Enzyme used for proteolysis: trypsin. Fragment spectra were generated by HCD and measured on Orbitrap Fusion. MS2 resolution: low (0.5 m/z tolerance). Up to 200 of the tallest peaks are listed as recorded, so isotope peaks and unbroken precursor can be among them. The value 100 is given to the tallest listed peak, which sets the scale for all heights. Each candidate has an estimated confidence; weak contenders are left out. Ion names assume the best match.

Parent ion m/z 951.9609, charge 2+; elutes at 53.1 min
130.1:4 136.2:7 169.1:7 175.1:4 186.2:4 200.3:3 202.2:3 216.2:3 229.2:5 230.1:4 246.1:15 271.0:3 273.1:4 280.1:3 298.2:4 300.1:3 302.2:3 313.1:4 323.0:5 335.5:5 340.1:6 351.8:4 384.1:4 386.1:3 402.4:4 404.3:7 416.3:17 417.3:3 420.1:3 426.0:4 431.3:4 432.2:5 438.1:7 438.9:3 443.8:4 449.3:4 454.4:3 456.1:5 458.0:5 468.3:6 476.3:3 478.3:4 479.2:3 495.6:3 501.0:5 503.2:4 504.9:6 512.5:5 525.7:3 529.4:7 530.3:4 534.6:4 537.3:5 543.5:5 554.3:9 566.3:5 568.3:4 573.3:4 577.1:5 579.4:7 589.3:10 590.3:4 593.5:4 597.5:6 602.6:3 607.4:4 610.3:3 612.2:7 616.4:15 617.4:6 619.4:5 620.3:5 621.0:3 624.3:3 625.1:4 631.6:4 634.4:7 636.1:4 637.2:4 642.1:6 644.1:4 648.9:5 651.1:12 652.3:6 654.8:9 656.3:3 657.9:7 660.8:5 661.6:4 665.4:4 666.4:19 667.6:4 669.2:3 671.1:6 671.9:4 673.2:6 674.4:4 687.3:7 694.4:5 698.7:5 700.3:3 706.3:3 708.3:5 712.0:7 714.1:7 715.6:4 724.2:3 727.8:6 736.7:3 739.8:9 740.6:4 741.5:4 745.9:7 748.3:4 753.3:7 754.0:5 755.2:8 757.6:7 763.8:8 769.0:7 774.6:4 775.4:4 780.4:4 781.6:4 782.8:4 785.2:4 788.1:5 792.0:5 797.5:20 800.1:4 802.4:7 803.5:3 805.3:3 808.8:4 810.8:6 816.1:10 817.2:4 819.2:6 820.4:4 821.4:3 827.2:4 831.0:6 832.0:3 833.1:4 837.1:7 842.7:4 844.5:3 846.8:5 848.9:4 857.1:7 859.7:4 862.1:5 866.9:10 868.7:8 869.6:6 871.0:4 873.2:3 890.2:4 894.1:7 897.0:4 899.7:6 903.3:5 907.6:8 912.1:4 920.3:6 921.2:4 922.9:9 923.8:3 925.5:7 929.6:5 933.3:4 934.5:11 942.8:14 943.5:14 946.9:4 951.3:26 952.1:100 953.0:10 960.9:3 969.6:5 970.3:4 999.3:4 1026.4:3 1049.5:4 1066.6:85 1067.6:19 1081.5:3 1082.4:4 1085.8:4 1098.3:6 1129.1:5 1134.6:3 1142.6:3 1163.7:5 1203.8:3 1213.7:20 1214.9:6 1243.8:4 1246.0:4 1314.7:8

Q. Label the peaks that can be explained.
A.
- b(2)-NH3, 169.1
- y(1), 175.1
- b(2), 186.2
- y(2)-NH3, 229.2
- y(2), 246.1
- b(3), 273.1
- y(4), 416.3
- y(4) M+1, 417.3
- y(5), 529.4
- b(6), 589.3
- b(6) M+1, 590.3
- y(12)^2, 657.9
- y(6), 666.4
- y(7), 797.5
- y(15)^2, 816.1
- y(8), 868.7
- b(9), 934.5
- parent-H2O^2, 942.8
- y(9), 969.6
- y(10), 1066.6
- y(10) M+1, 1067.6
- y(11), 1213.7
- y(12), 1314.7

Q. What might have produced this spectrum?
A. GQSSNDTFPTAMHIAVAR - near certain, 99%

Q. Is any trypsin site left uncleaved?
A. None present.

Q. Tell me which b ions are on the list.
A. b2, b3, b6 and b9.

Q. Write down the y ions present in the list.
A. y1, y2, y4, y5, y6, y7, y8, y9, y10, y11, y12 and y15.

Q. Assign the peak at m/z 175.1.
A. Ion: y(1). m/z: 175.1. Corresponds to the last residue (R), charge 1+.